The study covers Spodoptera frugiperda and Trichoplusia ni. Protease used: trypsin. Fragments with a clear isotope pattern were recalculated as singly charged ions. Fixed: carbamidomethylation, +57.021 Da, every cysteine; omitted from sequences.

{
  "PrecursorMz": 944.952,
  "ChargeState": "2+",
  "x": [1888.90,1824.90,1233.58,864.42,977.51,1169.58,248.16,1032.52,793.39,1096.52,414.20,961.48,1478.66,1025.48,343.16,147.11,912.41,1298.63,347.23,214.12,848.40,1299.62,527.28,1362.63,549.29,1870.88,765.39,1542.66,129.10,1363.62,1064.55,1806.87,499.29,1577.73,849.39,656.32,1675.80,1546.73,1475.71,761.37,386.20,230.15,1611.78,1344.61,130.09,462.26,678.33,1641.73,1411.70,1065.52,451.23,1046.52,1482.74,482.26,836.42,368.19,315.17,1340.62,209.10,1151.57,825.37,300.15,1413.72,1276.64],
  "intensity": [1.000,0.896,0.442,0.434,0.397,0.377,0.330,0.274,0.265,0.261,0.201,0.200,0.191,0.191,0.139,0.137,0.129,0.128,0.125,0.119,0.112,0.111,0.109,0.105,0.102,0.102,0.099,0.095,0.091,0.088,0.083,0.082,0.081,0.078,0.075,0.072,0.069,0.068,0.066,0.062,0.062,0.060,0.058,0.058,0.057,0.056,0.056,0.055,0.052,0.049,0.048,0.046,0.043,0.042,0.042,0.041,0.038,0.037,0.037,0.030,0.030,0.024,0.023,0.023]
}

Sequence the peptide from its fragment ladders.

Taking the precursor at m/z 944.952 with its charge of 2+, we get a neutral mass of 1887.889 Da.

y ions in order from the C-terminus, measured from water plus a proton (19.018):
y1 147.11: +128.09 = K
y2 248.16: +101.05 = T
y3 347.23: +99.07 = V
y4 462.26: +115.03 = D
y5 549.29: +87.03 = S
y6 678.33: +129.04 = E
y7 825.37: +147.04 = M(+15.99)
y8 912.41: +87.04 = S
y9 1025.48: +113.07 = L/I
y10 1096.52: +71.04 = A
y11 1233.58: +137.06 = H
y12 1362.63: +129.05 = E
y13 1475.71: +113.08 = L/I
y14 1546.73: +71.02 = A
What remains between the final y ion and the whole peptide (MH+)? 342.17 = tentatively R + W, order unknown

With a proton (1.007) as the starting point, the b ladder from the N-terminus reads:
b(n) 214.12: +213.11 = tentatively G + R, or N + V, order unknown
b(n) 343.16: +129.04 = E
b(n) 414.20: +71.04 = A
b(n) 527.28: +113.08 = L/I
b(n) 656.32: +129.04 = E
b(n) 793.39: +137.07 = H
b(n) 864.42: +71.03 = A
b(n) 977.51: +113.09 = L/I
b(n) 1064.55: +87.04 = S
b(n) 1340.62: +276.07 = tentatively E + M(+15.99), order unknown
b(n) 1641.73: +301.11 = tentatively D + W, order unknown
Whole peptide (MH+, less water) minus the last b ion: 229.16 = tentatively K + T, order unknown

Sequence with mass gaps: (213.11 Da)EALEHALSM[Oxidation]ESDVTK. L = Leu or Ile.

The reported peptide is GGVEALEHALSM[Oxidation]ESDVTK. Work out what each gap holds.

213.11: GGV, 213.111 by calculation
The peptide's calculated mass is 1887.888 Da.

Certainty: near certain
Marked peaks: 1888.90 prec, 1233.58 y11, 864.42 b9, 977.51 b10, 1169.58 y11-CH4SO, 248.16 y2, 1032.52 y10-CH4SO, 793.39 b8, 1096.52 y10, 414.20 b5, 961.48 y9-CH4SO, 1025.48 y9, 343.16 b4, 147.11 y1, 912.41 y8, 1298.63 y12-CH4SO, 347.23 y3, 214.12 b3, 848.40 y8-CH4SO, 527.28 b6, 1362.63 y12, 549.29 y5, 765.39 a8, 1542.66 b15, 129.10 y1-H2O, 1064.55 b11, 656.32 b7, 1675.80 y15, 1546.73 y14, 1475.71 y13, 761.37 y7-CH4SO, 386.20 a5, 230.15 y2-H2O, 1611.78 y15-CH4SO, 1344.61 y12-H2O, 130.09 y1-NH3, 462.26 y4, 678.33 y6, 1641.73 b16, 451.23 ALEH internal, 1046.52 b11-H2O, 1482.74 y14-CH4SO, 836.42 a9, 315.17 a4, 1340.62 b13, 209.10 HA internal, 825.37 y7, 300.15 VEA internal